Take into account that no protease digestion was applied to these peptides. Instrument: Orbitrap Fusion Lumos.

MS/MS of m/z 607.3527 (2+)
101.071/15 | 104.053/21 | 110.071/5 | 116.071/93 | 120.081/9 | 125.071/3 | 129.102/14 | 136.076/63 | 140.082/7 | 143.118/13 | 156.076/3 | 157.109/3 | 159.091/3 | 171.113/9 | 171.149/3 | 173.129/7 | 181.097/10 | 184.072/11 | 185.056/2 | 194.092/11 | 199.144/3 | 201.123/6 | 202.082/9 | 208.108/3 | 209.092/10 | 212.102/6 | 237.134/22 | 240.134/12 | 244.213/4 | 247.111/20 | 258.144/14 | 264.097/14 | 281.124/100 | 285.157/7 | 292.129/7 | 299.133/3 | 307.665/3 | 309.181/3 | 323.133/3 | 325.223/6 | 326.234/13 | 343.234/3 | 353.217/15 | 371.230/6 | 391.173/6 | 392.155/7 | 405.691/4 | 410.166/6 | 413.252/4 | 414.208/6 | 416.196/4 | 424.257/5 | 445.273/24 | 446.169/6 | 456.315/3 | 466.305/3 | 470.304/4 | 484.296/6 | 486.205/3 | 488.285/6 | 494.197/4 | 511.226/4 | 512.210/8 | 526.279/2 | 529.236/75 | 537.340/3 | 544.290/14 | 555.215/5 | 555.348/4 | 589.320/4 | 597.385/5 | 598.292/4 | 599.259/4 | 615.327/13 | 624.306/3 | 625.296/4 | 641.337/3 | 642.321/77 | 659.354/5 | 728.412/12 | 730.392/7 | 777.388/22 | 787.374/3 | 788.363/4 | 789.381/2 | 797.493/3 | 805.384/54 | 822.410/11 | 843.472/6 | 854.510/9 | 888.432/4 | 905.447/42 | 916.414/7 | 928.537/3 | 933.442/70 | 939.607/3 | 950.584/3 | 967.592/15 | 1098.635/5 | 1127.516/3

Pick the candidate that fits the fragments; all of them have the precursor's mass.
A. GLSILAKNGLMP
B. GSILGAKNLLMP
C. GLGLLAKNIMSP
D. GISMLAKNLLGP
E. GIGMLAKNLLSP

Option A, GLSILAKNGLMP.

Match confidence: near certain, 99%
Peaks accounted for:
- imm(M), 104.05
- y1+, 116.07
- a2+, 143.12
- b2+, 171.11
- b3-H2O+, 240.13
- y2+, 247.11
- b3+, 258.14
- NGL internal, 285.16
- a4+, 343.23
- b4-H2O+, 353.22
- b4+, 371.23
- KNGL internal, 413.25
- NGLM internal, 416.20
- b5-H2O+, 466.31
- b10++, 484.30
- b6-H2O+, 537.34
- b6+, 555.35
- y6-NH3+, 642.32
- y6+, 659.35
- y7+, 730.39
- b8+, 797.49
- y8+, 843.47
- b9+, 854.51
- b10+, 967.59
- b11+, 1098.64